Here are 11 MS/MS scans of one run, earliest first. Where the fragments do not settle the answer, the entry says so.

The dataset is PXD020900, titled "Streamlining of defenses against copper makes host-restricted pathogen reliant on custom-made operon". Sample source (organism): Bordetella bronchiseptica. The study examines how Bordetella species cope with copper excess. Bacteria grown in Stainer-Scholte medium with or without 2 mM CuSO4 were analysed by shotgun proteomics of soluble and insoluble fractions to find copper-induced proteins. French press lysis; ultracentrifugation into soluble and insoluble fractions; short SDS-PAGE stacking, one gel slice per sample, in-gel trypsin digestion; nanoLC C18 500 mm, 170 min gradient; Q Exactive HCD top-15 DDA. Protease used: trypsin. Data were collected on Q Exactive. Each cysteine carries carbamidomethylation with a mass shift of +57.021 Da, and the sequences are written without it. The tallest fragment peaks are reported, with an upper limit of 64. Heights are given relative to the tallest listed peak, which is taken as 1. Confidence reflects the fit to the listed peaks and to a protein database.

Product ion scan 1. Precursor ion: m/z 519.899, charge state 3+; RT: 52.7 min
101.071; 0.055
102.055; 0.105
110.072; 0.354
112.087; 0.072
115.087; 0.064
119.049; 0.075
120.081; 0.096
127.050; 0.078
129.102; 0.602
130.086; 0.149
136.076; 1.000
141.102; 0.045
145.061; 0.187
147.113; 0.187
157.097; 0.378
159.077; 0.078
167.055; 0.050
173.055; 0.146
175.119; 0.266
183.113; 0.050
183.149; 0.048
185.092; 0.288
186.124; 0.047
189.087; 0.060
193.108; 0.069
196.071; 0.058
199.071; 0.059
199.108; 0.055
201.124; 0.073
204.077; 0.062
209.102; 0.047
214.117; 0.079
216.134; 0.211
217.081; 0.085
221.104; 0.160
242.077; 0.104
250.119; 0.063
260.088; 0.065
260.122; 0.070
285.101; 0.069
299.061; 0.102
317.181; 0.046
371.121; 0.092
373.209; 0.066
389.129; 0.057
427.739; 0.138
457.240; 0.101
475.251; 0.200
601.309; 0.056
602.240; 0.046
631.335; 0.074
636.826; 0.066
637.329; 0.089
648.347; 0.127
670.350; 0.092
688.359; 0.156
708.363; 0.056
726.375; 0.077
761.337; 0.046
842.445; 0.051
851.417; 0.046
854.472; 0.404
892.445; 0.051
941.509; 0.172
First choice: no reliable match

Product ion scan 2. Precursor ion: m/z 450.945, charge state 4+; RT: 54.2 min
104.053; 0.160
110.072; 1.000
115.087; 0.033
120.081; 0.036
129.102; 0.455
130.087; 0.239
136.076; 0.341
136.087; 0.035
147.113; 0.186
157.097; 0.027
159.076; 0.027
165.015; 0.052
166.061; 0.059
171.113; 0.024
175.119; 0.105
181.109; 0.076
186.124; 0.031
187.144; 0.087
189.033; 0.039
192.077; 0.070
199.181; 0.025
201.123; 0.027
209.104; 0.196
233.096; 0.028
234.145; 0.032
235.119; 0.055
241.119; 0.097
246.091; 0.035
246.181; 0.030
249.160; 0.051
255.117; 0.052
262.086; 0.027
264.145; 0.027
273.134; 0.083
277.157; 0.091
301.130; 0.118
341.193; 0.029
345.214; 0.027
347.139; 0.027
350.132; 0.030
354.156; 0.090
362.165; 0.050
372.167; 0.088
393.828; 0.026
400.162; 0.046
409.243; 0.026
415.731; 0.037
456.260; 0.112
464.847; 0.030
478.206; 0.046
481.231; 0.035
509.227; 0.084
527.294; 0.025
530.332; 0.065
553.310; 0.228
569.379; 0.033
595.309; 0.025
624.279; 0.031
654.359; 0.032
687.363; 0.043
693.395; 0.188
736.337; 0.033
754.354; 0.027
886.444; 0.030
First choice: no reliable match

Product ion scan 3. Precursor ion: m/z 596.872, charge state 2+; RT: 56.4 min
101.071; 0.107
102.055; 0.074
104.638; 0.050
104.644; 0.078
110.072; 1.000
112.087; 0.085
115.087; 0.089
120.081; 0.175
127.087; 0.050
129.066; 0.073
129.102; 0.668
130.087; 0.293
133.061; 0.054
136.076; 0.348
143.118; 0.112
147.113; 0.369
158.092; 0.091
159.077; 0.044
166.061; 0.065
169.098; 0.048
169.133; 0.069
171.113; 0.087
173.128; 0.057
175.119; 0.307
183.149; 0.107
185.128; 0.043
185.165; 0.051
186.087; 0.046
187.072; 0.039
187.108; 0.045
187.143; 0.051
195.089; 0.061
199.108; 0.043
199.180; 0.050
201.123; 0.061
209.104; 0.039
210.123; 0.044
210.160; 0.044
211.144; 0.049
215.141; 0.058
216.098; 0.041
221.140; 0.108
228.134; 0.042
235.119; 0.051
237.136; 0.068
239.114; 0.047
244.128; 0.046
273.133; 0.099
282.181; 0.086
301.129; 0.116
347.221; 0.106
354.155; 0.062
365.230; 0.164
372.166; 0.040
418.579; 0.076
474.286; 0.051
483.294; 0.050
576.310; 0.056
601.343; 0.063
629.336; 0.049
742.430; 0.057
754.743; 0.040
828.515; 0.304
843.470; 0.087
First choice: KVHPIAVTSLK (leaning)
Peak labels:
- Imm-H, 110.072
- y1-H2O, 129.102
- y1-NH3, 130.087
- y1, 147.113
- b2-H2O, 210.160
- b2-NH3, 211.144
- int. PIA, 282.181
- b3-H2O, 347.221
- b3, 365.230
- y9-H2O²⁺, 474.286
- y9²⁺, 483.294
- y8, 828.515

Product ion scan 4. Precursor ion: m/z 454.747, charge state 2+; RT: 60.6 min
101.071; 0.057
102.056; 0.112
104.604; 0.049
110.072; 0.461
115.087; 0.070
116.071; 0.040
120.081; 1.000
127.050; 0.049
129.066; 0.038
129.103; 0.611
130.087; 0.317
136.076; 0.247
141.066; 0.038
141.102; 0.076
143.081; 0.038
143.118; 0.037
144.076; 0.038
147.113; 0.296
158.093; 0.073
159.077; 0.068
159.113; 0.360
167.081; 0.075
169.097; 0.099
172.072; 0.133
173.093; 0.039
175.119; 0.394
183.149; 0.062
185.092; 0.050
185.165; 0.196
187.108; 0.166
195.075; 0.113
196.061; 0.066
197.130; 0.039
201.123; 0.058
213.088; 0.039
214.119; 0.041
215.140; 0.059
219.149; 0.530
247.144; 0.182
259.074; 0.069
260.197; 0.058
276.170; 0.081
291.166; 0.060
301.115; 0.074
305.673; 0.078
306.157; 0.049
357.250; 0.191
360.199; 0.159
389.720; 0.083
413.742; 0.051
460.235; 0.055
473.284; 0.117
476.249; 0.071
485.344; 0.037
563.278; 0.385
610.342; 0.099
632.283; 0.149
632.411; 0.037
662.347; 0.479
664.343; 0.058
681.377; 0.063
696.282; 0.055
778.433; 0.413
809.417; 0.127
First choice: VFVSATER (fairly confident)
Peak labels:
- Imm-E, 102.056
- Imm-F, 120.081
- y1-NH3, 158.093
- y1, 175.119
- a2, 219.149
- b2, 247.144
- y4, 476.249
- y5, 563.278
- y6, 662.347
- y7, 809.417
Another precursor seems to contribute: VSVNGEPAHIGQR, charge 3, m/z 455.24; its peaks: b2 187.108, y3 360.199, y4 473.284, y5 610.342, y6 681.377, y7 778.433

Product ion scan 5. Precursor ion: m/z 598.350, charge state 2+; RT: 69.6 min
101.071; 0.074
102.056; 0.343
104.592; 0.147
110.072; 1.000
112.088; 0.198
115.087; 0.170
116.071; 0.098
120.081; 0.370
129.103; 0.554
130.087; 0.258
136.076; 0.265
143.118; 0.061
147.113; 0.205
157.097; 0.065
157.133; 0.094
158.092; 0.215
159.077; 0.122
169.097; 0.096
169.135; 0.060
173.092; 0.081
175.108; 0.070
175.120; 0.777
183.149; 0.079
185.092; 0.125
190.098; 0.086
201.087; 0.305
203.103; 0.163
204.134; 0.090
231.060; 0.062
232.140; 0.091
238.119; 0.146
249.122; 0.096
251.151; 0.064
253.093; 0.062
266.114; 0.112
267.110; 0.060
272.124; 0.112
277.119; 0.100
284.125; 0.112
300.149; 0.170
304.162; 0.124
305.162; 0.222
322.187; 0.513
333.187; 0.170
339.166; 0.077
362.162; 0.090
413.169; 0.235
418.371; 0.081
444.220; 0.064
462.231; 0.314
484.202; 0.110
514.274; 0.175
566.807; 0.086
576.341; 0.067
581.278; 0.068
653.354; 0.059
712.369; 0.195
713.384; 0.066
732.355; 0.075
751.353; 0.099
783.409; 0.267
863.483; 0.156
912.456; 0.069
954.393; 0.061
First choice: TTLPLRPGGAGR (leaning)
Peak labels:
- Imm-R-NH3, 112.088
- y1-NH3, 158.092
- a2, 175.108
- y1, 175.120
- b2-H2O, 185.092
- b2, 203.103
- y2, 232.140
- y6-NH3²⁺, 249.122
- y6, 514.274
- y7-NH3, 653.354
- y9-NH3, 863.483

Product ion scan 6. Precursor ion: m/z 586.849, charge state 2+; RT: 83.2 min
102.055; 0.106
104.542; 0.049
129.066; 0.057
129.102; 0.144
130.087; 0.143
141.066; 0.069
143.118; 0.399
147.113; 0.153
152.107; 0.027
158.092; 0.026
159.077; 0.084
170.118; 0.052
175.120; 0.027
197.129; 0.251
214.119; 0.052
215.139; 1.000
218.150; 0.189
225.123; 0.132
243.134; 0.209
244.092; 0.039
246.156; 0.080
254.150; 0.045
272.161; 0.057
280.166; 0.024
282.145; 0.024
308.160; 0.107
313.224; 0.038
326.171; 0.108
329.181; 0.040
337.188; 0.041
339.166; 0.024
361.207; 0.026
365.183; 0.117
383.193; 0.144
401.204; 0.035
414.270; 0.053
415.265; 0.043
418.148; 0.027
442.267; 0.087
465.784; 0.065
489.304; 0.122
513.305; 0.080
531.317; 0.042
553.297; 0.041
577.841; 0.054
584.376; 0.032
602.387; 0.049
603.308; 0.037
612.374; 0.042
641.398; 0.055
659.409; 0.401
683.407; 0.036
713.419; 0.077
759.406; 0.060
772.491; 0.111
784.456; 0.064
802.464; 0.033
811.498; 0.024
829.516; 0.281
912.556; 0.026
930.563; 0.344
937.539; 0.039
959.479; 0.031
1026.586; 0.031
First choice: LDATLGRWLK (doubtful) or SKVVVEAELAK (doubtful)
More than one sequence is compatible with the scan.
Peak labels under the best match:
- y1-H2O, 129.102
- y1-NH3, 130.087
- y1, 147.113
- a3, 272.161
- b3-H2O, 282.145
- b4-H2O, 383.193
- b4, 401.204
- b6-H2O, 553.297
- precursor-H2O²⁺, 577.841
- y4-H2O, 584.376
- y4, 602.387
- y5, 659.409
- y6, 772.491
- b9, 1026.586

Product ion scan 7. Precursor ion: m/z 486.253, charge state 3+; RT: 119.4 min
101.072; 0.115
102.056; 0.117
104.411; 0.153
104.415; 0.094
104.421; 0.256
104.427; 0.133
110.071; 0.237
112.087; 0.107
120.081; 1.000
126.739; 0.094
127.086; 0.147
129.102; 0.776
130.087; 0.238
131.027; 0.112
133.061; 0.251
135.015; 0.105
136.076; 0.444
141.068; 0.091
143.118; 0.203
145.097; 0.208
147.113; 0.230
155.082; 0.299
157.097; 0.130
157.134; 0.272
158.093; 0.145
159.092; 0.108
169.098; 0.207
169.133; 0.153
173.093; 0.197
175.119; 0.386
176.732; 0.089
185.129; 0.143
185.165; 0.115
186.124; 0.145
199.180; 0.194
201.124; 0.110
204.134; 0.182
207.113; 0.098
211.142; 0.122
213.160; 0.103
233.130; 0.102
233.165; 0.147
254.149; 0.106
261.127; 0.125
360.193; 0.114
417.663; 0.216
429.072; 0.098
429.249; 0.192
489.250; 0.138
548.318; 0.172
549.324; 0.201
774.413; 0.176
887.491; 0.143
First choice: unidentified

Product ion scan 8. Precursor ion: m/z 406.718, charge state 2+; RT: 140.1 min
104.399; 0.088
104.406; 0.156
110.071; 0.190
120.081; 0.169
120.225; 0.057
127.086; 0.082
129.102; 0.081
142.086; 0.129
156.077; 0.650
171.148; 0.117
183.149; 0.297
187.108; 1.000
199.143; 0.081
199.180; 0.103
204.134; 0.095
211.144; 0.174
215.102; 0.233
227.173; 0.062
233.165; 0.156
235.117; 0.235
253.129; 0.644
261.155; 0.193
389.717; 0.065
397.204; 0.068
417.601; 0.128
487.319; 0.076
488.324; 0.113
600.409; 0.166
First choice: unknown

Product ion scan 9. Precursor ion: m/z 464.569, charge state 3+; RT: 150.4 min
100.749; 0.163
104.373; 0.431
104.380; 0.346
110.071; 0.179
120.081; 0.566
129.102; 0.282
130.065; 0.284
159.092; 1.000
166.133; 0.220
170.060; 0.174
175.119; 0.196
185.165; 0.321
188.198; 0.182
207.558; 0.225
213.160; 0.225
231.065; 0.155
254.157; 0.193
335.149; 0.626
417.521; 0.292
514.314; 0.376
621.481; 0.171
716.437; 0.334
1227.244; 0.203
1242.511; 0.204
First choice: RPLFWLEDCR (leaning)
Peak labels:
- Imm-F, 120.081
- Imm-W, 159.092
- y1, 175.119
- b2, 254.157
- y2, 335.149
- b4, 514.314

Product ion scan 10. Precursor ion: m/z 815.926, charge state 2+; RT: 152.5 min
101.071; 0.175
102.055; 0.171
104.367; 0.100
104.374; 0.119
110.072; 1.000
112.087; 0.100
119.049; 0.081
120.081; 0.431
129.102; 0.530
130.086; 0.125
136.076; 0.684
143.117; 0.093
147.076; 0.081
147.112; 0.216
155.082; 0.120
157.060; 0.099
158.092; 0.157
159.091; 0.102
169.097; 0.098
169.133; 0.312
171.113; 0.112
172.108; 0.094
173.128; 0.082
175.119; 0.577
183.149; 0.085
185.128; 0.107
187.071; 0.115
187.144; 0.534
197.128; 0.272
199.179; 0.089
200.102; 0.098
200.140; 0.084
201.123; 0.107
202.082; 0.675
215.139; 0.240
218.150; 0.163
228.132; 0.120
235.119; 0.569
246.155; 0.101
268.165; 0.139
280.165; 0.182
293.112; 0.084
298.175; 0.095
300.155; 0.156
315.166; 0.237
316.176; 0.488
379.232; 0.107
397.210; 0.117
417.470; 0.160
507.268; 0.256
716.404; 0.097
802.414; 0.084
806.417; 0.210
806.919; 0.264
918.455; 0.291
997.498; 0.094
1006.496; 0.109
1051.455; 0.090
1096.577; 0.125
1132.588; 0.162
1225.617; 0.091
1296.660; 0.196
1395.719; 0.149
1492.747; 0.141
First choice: unidentified

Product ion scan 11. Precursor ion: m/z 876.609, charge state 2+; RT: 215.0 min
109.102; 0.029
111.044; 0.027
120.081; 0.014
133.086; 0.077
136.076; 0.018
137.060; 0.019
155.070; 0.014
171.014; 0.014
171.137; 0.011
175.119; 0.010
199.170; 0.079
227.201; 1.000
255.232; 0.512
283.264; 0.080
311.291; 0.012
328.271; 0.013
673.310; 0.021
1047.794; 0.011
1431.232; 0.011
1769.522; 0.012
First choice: no peptide assigned